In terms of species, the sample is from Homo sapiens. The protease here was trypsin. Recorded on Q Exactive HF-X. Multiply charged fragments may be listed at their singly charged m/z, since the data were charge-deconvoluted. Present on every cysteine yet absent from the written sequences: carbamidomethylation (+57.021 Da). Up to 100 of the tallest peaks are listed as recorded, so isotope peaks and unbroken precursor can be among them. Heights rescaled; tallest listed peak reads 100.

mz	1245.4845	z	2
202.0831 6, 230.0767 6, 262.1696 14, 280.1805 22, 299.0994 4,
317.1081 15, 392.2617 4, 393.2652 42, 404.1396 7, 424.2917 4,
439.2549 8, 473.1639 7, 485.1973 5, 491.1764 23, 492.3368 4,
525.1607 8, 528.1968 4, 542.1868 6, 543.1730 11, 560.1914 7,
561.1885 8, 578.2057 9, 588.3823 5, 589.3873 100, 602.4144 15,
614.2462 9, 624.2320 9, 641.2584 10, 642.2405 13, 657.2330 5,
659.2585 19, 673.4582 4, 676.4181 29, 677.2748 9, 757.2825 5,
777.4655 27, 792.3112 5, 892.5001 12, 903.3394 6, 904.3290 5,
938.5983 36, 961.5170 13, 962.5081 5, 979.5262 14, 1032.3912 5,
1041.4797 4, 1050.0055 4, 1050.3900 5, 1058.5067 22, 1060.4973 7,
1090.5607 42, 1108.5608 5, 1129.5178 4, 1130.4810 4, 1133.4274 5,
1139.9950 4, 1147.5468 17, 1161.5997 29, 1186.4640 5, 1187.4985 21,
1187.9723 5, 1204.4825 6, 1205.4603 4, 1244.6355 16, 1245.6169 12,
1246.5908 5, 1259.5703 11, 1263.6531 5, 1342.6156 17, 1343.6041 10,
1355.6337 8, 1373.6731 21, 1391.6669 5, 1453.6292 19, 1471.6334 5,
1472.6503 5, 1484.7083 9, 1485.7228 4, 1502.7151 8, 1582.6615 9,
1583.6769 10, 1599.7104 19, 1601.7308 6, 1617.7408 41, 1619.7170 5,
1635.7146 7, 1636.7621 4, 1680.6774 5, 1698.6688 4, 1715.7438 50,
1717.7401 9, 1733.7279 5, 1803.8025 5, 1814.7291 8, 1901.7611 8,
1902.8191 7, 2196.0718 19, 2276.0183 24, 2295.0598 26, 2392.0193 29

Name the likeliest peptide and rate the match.
SSSNDSVDEET[Phospho]AES[Phospho]DTSPVLEK[Label:2H(4)]
ID confidence: near certain

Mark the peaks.
202.08 -> int(SN), 230.08 -> int(ND), 262.17 -> y2-H2O, 280.18 -> y2, 299.10 -> int(SND-H2O), 317.11 -> int(SND), 393.27 -> y3, 404.14 -> int(SSND), 439.25 -> int(PVLE), 473.16 -> b5-H2O, 491.18 -> b5, 492.34 -> y4, 560.19 -> b6-H2O, 578.21 -> b6, 589.39 -> y5, 659.26 -> b7-H2O, 676.42 -> y6, 677.27 -> b7, 777.47 -> y7, 792.31 -> b8, 892.50 -> y8, 903.34 -> b9-H2O, 961.52 -> y9-H3PO4, 1041.48 -> y9-H2O, 1050.39 -> b10, 1090.56 -> y10-H3PO4, 1133.43 -> b11-H3PO4, 1161.60 -> y11-H3PO4, 1259.57 -> y11, 1342.62 -> y12-H3PO4, 1680.68 -> y14-H2O, 1698.67 -> y14

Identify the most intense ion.
Ion: y5. m/z: 589.3873. Corresponds to the last 5 residues (PVLEK), charge 1+.